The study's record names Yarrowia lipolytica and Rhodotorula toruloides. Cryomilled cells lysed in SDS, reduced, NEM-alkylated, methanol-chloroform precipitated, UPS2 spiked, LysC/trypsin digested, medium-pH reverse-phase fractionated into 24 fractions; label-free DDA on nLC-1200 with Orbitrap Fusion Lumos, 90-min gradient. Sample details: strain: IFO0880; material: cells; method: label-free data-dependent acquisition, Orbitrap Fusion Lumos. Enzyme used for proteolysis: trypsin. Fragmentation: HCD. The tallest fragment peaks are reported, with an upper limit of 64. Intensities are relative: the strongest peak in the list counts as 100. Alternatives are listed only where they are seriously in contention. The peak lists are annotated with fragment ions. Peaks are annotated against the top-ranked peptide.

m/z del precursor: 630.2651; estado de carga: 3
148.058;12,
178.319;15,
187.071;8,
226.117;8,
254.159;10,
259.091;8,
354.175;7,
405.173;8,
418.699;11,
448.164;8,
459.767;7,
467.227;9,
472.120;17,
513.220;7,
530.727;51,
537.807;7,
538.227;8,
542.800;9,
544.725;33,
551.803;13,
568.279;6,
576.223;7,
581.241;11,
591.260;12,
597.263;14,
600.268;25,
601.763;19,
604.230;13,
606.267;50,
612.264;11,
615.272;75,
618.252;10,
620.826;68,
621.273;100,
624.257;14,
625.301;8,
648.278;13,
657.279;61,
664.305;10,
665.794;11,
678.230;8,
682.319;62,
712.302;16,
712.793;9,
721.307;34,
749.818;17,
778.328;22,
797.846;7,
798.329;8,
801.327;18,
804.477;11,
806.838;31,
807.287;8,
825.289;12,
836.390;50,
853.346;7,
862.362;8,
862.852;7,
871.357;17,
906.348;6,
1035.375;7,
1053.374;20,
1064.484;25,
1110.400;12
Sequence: unassigned
Precursor neutral mass: 1887.773 Da